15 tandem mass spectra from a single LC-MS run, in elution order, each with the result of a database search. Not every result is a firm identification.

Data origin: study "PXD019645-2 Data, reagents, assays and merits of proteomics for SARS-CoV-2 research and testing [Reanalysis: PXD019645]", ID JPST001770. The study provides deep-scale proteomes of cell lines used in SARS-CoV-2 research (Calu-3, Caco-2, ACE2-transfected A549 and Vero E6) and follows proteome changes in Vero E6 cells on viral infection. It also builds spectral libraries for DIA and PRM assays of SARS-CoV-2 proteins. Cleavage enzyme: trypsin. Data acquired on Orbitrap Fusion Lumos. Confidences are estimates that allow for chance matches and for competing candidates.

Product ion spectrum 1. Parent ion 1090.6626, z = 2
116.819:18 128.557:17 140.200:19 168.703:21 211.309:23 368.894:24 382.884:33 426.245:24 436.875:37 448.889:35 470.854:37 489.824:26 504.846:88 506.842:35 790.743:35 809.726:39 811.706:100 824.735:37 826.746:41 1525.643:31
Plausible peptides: unknown

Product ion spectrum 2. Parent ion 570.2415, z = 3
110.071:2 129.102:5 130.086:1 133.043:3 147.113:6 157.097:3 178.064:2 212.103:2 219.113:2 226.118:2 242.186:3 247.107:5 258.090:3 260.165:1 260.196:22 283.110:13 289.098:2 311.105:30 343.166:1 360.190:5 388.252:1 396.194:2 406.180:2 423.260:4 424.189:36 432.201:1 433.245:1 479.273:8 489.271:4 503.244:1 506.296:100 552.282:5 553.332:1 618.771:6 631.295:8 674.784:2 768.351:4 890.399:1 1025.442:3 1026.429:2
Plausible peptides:
1. SPC[+57.0215]QPNPC[+57.0215]HGAAPC[+57.0215]R	90%
Mods: carbamidomethylation on C3, carbamidomethylation on C8 and carbamidomethylation on C14
Monoisotopic mass: 1707.7028 Da
Explained intensity: 10%
Order not fixed by the main ion series: S1-Q4, P5-N6, P7-C8, G10-A11, P13-R15
Interpreted peaks: y(3)+ (432.201), y(4)+ (503.244), y(6)+ (631.295), y(7)+ (768.351), y(9)+ (1025.442), y(11)++ (618.771), a(2)+ (157.097), immonium H (110.071), immonium C(cam) (133.043)

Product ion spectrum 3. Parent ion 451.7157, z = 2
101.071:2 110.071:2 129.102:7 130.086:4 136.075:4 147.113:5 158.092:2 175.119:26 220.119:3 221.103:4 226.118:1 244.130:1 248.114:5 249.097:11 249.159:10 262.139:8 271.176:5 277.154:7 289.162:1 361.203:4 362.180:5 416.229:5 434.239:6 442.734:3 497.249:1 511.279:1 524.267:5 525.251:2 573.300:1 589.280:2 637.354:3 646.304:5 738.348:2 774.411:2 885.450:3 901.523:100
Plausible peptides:
1. AGQGGGWGGR	90%
Mods: none
Monoisotopic mass: 901.4155 Da
Explained intensity: 15%
Order not fixed by the main ion series: A1-Q3, G5-W7
Interpreted peaks: y(1)+ (175.119), y(3)+ (289.162), y(6)+ (589.280), y(7)+ (646.304), y(1)-NH3+ (158.092), a(2)+ (101.071)

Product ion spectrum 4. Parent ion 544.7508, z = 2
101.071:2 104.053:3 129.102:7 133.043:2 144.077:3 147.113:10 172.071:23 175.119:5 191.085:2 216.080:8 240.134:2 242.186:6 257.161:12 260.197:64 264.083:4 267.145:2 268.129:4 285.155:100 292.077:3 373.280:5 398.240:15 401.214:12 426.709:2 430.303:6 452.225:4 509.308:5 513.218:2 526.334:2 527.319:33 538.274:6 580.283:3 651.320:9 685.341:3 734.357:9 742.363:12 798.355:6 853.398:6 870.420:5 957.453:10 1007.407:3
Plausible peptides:
1. MSQGFHPER	99%
Mods: none
Monoisotopic mass: 1087.4869 Da
Explained intensity: 16%
Order not fixed by the main ion series: P7-E8
Interpreted peaks: y(1)+ (175.119), y(3)+ (401.214), y(4)+ (538.274), y(5)+ (685.341), y(6)+ (742.363), y(7)+ (870.420), y(8)+ (957.453), y(7)-NH3+ (853.398), y(7)-H2O++ (426.709), a(2)+ (191.085), immonium Q (101.071), immonium M (104.053)

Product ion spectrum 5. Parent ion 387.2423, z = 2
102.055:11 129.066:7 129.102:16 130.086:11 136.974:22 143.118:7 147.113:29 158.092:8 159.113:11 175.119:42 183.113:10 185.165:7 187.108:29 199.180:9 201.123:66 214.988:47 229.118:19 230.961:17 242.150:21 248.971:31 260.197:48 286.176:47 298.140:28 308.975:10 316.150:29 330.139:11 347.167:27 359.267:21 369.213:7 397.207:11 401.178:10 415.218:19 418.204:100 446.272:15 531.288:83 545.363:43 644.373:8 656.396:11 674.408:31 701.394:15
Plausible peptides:
1. VESVVIK	99%
Mods: none
Monoisotopic mass: 772.4695 Da
Explained intensity: 44%
Order not fixed by the main ion series: none
Interpreted peaks: y(1)+ (147.113), y(2)+ (260.197), y(3)+ (359.267), y(5)+ (545.363), y(6)+ (674.408), b(2)+ (229.118), b(3)+ (316.150), b(4)+ (415.218), y(1)-H2O+ (129.102), y(1)-NH3+ (130.086), y(6)-H2O+ (656.396), b(3)-H2O+ (298.140), b(4)-H2O+ (397.207), a(2)+ (201.123), SVV internal (286.176), immonium E (102.055)

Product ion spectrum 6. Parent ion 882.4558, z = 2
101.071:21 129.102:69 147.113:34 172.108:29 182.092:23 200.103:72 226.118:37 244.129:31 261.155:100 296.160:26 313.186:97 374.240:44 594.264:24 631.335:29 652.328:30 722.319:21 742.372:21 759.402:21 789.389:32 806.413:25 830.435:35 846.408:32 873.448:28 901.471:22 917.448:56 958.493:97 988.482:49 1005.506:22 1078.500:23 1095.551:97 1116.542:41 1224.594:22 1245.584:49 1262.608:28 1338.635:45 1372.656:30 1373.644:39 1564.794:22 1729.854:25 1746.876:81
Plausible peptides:
1. QALLNEHGAAQEQLNK	99%
Mods: none
Monoisotopic mass: 1762.8962 Da
Explained intensity: 87%
Order not fixed by the main ion series: Q1-A2
Interpreted peaks: y(1)+ (147.113), y(2)+ (261.155), y(3)+ (374.240), y(5)+ (631.335), y(6)+ (759.402), y(7)+ (830.435), y(8)+ (901.471), y(9)+ (958.493), y(10)+ (1095.551), y(11)+ (1224.594), y(12)+ (1338.635), y(14)+ (1564.794), b(2)+ (200.103), b(3)+ (313.186), b(7)+ (806.413), b(10)+ (1005.506), b(12)+ (1262.608), y(1)-H2O+ (129.102), y(2)-NH3+ (244.129), y(6)-NH3+ (742.372), b(2)-H2O+ (182.092), b(3)-NH3+ (296.160), b(6)-NH3+ (652.328), b(7)-NH3+ (789.389), b(8)-NH3+ (846.408), b(9)-NH3+ (917.448), b(10)-NH3+ (988.482), b(11)-NH3+ (1116.542), b(12)-NH3+ (1245.584), b(13)-H2O+ (1372.656), b(13)-NH3+ (1373.644), a(1)+ (101.071), a(2)+ (172.108), precursor-H2O++ (873.448)

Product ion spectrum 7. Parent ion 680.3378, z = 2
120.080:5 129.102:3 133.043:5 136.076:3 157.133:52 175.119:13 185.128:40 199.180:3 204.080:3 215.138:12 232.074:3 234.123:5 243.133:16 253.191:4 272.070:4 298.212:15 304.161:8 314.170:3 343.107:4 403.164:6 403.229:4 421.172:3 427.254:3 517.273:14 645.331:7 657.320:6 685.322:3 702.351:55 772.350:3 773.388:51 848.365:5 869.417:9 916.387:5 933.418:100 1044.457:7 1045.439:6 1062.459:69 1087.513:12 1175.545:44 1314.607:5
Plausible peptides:
1. AILEC[+57.0215]AGQNVER	99%
Mods: carbamidomethylation on C5
Monoisotopic mass: 1358.6612 Da
Explained intensity: 88%
Order not fixed by the main ion series: A1-I2
Interpreted peaks: y(1)+ (175.119), y(2)+ (304.161), y(3)+ (403.229), y(4)+ (517.273), y(5)+ (645.331), y(6)+ (702.351), y(7)+ (773.388), y(8)+ (933.418), y(9)+ (1062.459), y(10)+ (1175.545), b(2)+ (185.128), b(3)+ (298.212), b(4)+ (427.254), y(6)-NH3+ (685.322), y(8)-NH3+ (916.387), y(9)-H2O+ (1044.457), y(9)-NH3+ (1045.439), a(2)+ (157.133), C[+57.0215]A-CO internal (204.080), LE-CO internal (215.138), C[+57.0215]A internal (232.074), LE internal (243.133), LEC[+57.0215] internal (403.164), immonium C(cam) (133.043)

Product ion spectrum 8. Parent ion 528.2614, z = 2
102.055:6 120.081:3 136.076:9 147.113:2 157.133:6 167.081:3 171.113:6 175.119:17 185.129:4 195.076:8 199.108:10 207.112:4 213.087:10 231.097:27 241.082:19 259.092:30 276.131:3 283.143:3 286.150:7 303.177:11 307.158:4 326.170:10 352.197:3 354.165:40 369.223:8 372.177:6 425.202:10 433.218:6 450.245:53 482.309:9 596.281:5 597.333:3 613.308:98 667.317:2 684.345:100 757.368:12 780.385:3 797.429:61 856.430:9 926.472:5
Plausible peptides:
1. EELAYFQR	99%
Mods: none
Monoisotopic mass: 1054.5084 Da
Explained intensity: 83%
Order not fixed by the main ion series: none
Interpreted peaks: y(1)+ (175.119), y(2)+ (303.177), y(3)+ (450.245), y(4)+ (613.308), y(4)++ (307.158), y(5)+ (684.345), y(6)+ (797.429), y(7)+ (926.472), b(2)+ (259.092), b(3)+ (372.177), y(2)-NH3+ (286.150), y(3)-NH3+ (433.218), y(4)-NH3+ (596.281), y(5)-NH3+ (667.317), b(2)-H2O+ (241.082), b(3)-H2O+ (354.165), b(4)-H2O+ (425.202), a(1)+ (102.055), a(2)+ (231.097), LA-CO internal (157.133), LA internal (185.129), immonium F (120.081), immonium Y (136.076)

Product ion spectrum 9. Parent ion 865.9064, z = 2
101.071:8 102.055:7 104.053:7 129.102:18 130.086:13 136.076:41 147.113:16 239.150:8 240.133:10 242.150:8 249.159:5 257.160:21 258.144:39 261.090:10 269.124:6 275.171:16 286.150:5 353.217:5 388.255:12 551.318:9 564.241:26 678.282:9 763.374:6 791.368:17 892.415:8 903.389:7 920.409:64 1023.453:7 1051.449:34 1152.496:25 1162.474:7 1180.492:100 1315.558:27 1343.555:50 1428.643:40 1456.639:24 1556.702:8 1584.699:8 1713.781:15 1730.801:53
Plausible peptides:
1. ERYDNLEMEYLQK	99%
Mods: none
Monoisotopic mass: 1729.7981 Da
Explained intensity: 95%
Order not fixed by the main ion series: E1-R2, Y3-D4
Interpreted peaks: y(1)+ (147.113), y(2)+ (275.171), y(3)+ (388.255), y(4)+ (551.318), b(2)+ (286.150), b(4)+ (564.241), b(5)+ (678.282), b(6)+ (791.368), b(7)+ (920.409), b(8)+ (1051.449), b(9)+ (1180.492), b(10)+ (1343.555), b(11)+ (1456.639), b(12)+ (1584.699), y(1)-H2O+ (129.102), y(1)-NH3+ (130.086), y(2)-H2O+ (257.160), y(2)-NH3+ (258.144), y(11)-NH3+ (1428.643), b(2)-NH3+ (269.124), b(7)-NH3+ (903.389), b(9)-H2O+ (1162.474), a(1)+ (102.055), a(6)+ (763.374), a(7)+ (892.415), a(8)+ (1023.453), a(9)+ (1152.496), a(10)+ (1315.558), a(12)+ (1556.702), precursor+ (1730.801), LQ internal (242.150), EM internal (261.090), immonium Q (101.071), immonium M (104.053), immonium Y (136.076)

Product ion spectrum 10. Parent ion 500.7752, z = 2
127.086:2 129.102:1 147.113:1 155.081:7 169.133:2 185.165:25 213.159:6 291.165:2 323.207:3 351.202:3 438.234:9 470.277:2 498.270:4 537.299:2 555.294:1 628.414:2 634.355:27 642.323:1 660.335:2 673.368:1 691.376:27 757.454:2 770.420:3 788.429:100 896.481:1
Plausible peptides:
1. NEELNLIR	70%
2. NEELNLLR	20%
Leucine and isoleucine cannot be told apart here.
Interpreted peaks (top candidate): y(5)+ (628.414), y(6)+ (757.454)

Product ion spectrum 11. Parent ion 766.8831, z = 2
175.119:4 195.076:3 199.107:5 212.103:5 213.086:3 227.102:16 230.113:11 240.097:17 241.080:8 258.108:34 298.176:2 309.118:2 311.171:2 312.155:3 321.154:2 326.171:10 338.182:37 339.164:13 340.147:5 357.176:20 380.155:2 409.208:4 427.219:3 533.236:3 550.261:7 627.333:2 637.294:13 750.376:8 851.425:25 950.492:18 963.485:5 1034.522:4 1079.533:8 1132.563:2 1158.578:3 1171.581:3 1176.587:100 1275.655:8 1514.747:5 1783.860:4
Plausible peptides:
1. QEVPEVTLSPDYR	99%
Mods: none
Monoisotopic mass: 1531.7518 Da
Explained intensity: 90%
Order not fixed by the main ion series: Q1-E2, P10-D11
Interpreted peaks: y(1)+ (175.119), y(2)+ (338.182), y(4)+ (550.261), y(5)+ (637.294), y(6)+ (750.376), y(7)+ (851.425), y(8)+ (950.492), y(9)+ (1079.533), y(10)+ (1176.587), y(11)+ (1275.655), b(2)+ (258.108), b(3)+ (357.176), y(2)-NH3+ (321.154), y(4)-NH3+ (533.236), y(10)-H2O+ (1158.578), b(2)-H2O+ (240.097), b(2)-NH3+ (241.080), b(3)-H2O+ (339.164), b(3)-NH3+ (340.147), a(2)+ (230.113), PE-CO internal (199.107), PD internal (213.086), PE internal (227.102), LSP internal (298.176), EVP internal (326.171), PEVT internal (427.219), PEVTLS internal (627.333)
Probable second peptide in the scan: QQSAVPLDGETHAGEDVAVFAR, 3+, precursor 766.38. Ions: y(9)+ (963.485), y(10)+ (1034.522), y(11)+ (1171.581), y(17)+ (1783.860)

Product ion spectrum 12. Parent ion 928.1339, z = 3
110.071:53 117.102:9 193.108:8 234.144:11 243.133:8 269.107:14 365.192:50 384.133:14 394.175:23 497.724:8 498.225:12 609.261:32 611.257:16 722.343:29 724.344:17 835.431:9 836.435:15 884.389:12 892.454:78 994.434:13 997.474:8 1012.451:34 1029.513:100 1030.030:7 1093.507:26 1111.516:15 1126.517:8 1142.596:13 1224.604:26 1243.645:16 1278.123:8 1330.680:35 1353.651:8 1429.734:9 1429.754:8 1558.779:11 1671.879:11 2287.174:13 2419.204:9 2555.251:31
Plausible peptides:
1. VQHMDLSNSVIEVSTLHGILSQC[+57.0215]SK	99%
Mods: carbamidomethylation on C23
Monoisotopic mass: 2781.3789 Da
Explained intensity: 91%
Order not fixed by the main ion series: V1-Q2, S7-S9, S21-Q22, S24-K25
Interpreted peaks: y(2)+ (234.144), y(3)+ (394.175), y(5)+ (609.261), y(6)+ (722.343), y(7)+ (835.431), y(8)+ (892.454), y(9)+ (1029.513), y(10)+ (1142.596), y(11)+ (1243.645), y(12)+ (1330.680), y(13)+ (1429.754), y(14)+ (1558.779), y(15)+ (1671.879), y(15)++ (836.435), y(19)++ (1030.030), y(21)+ (2287.174), y(23)+ (2555.251), y(23)++ (1278.123), b(3)+ (365.192), b(5)+ (611.257), b(6)+ (724.344), b(9)+ (1012.451), b(10)+ (1111.516), b(11)+ (1224.604), b(12)+ (1353.651), b(9)-H2O+ (994.434), b(9)-H2O++ (497.724), b(10)-H2O+ (1093.507), IE internal (243.133), HM internal (269.107), HMD internal (384.133), immonium H (110.071)

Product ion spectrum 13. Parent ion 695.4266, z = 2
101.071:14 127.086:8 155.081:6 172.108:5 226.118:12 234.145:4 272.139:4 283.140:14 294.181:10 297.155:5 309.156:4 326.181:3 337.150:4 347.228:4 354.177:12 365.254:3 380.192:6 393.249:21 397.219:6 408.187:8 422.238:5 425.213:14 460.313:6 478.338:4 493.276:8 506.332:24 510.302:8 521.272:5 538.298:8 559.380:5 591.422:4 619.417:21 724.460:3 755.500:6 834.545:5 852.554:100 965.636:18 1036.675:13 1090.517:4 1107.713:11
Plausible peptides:
1. GPQAALPPVVILSK	99%
Mods: none
Monoisotopic mass: 1388.8391 Da
Explained intensity: 88%
Order not fixed by the main ion series: G1-P2, P8-V9, S13-K14
Interpreted peaks: y(2)+ (234.145), y(3)+ (347.228), y(4)+ (460.313), y(5)+ (559.380), y(7)+ (755.500), y(8)+ (852.554), y(9)+ (965.636), y(10)+ (1036.675), y(11)+ (1107.713), b(2)+ (155.081), b(3)+ (283.140), b(4)+ (354.177), b(5)+ (425.213), b(6)+ (538.298), y(8)-H2O+ (834.545), b(4)-NH3+ (337.150), b(5)-NH3+ (408.187), b(6)-NH3+ (521.272), a(2)+ (127.086), a(4)+ (326.181), a(5)+ (397.219), a(6)+ (510.302), PQ internal (226.118), PPV internal (294.181), PQA internal (297.155), PPVV internal (393.249), PPVVI internal (506.332), PPVVIL internal (619.417), immonium Q (101.071)

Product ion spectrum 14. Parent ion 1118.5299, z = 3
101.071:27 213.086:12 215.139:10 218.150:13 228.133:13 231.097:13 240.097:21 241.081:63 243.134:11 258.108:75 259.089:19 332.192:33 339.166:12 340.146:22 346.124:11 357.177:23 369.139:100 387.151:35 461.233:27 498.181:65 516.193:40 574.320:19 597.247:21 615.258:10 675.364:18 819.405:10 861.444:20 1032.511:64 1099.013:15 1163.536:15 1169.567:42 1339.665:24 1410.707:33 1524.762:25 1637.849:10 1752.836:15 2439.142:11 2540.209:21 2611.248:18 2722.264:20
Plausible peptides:
1. EEQEVQATLESEEVDLNAGLHGNWTLENAK	99%
Mods: none
Monoisotopic mass: 3352.5695 Da
Explained intensity: 96%
Order not fixed by the main ion series: S11-V14, G19-L20, G22-N23, A29-K30
Interpreted peaks: y(2)+ (218.150), y(3)+ (332.192), y(4)+ (461.233), y(5)+ (574.320), y(6)+ (675.364), y(7)+ (861.444), y(9)+ (1032.511), y(10)+ (1169.567), y(12)+ (1339.665), y(13)+ (1410.707), y(14)+ (1524.762), y(15)+ (1637.849), y(16)+ (1752.836), y(20)++ (1099.013), y(21)++ (1163.536), y(22)+ (2439.142), y(23)+ (2540.209), y(24)+ (2611.248), b(2)+ (259.089), b(3)+ (387.151), b(4)+ (516.193), b(5)+ (615.258), y(25)-NH3+ (2722.264), b(2)-H2O+ (241.081), b(3)-H2O+ (369.139), b(4)-H2O+ (498.181), b(5)-H2O+ (597.247), a(2)+ (231.097), TL internal (215.139), VQ internal (228.133), EQ-H2O internal (240.097), LE internal (243.134), EQ internal (258.108), QEV-H2O internal (339.166), ESE internal (346.124), QEV internal (357.177), immonium Q (101.071)

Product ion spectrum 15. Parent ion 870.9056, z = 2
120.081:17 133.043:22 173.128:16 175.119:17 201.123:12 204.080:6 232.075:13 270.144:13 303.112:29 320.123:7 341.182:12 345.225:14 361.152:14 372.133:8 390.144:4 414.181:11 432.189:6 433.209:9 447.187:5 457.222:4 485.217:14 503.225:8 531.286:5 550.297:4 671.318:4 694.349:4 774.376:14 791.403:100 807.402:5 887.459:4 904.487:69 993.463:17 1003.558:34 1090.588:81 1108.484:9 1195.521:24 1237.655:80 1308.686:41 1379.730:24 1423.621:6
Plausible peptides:
1. LGFDLSDGEQEFLDR	90%
Mods: none
Monoisotopic mass: 1739.8002 Da
Explained intensity: 14%
Order not fixed by the main ion series: L1-F3, G8-E9, Q10-E11, F12-D14
Interpreted peaks: y(1)+ (175.119), y(4)+ (550.297), y(6)+ (807.402), y(8)+ (993.463), y(9)+ (1108.484), y(10)+ (1195.521), y(12)+ (1423.621), b(4)+ (433.209), immonium F (120.081)